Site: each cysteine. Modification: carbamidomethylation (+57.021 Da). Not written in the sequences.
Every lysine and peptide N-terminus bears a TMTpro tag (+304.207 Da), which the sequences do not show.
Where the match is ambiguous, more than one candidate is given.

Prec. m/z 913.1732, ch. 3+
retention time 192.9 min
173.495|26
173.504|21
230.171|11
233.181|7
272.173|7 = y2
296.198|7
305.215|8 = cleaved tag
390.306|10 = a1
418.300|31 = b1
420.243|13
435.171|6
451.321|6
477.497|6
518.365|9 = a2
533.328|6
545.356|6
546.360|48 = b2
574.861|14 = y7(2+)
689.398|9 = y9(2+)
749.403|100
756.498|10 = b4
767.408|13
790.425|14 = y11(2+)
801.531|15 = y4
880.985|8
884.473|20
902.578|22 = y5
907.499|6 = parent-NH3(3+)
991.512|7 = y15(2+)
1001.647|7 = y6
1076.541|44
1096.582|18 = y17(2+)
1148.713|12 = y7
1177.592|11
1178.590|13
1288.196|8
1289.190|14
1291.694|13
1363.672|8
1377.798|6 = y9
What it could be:
#1 LQPLTSVDSDNDFVTPKPR, high
Modified residues: only the fixed ones; Share of listed intensity explained: 41%; Cleavages seen: 10 of 18; From protein: Condensin complex subunit 1 (Ncapd2, Q8K2Z4); Protein positions: 1315-1333; Measured neutral mass: 2736.498 Da; Order taken from the database: P3-L4, T5-D8, S9-D10, N11-D12, P16-K17, P18-R19

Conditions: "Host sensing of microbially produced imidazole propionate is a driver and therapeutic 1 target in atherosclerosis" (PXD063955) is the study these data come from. Taxon: Mus musculus. Proteolysis was carried out with trypsin. Instrument and fragmentation method: Orbitrap Fusion, HCD.